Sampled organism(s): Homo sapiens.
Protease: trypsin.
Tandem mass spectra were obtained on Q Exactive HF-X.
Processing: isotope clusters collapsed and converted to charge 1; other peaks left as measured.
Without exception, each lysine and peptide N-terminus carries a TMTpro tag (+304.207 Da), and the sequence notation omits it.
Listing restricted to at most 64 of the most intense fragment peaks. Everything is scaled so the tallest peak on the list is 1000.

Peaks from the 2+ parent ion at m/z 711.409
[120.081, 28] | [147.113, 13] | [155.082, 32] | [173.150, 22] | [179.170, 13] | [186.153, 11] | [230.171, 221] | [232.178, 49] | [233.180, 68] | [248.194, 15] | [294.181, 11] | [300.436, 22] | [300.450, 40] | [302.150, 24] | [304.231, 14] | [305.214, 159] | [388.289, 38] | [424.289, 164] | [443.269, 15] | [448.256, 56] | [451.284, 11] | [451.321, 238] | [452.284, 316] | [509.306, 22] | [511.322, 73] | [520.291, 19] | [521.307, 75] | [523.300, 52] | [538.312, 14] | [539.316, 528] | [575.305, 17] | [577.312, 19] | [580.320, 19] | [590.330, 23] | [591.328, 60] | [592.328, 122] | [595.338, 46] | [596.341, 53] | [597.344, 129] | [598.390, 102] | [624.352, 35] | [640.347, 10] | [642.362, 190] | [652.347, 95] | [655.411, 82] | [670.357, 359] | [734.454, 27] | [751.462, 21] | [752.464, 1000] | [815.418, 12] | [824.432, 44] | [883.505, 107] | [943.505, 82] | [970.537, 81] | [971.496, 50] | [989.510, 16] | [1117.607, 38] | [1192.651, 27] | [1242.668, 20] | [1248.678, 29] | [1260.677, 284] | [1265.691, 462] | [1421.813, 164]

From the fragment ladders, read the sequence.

Neutral mass 1420.803 Da (precursor m/z 711.409, 2+).

y ions, from the C-terminus, starting at water plus a proton (19.018):
y1 451.321: +432.303 = K(+304.21)
y2 598.390: +147.069 = F
y3 655.411: +57.021 = G
y4 752.464: +97.053 = P
y5 883.505: +131.041 = M
y6 970.537: +87.032 = S
MH+ exceeds the last y ion by 451.27, corresponding to F with the terminal +304.21

b-ion series, N-terminus onward, starting at 1.007 (a proton):
b1 452.284: +451.277 = F with the terminal +304.21
b2 539.316: +87.032 = S
b3 670.357: +131.041 = M
b5 824.432: +154.075 = a gap consistent with G + P
b6 971.496: +147.064 = F
Subtract the last b ion from the whole peptide (MH+, less water): 432.30 = K(+304.21)

The peptide FSMPGFK is the match, with a theoretical mass of 1420.803 Da.

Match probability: 0.99
Peak assignments:
ion	m/z
imm. F	120.081
int(PG)	155.082
int(PGF)	302.150
whole tag	305.214
a1	424.289
y1	451.321
b1	452.284
a2	511.322
b2-H2O	521.307
b2	539.316
y2	598.390
a3	642.362
b3-H2O	652.347
y3	655.411
b3	670.357
y4-H2O	734.454
y4	752.464
b5	824.432
y5	883.505
a6	943.505
y6	970.537
b6	971.496
precursor	1421.813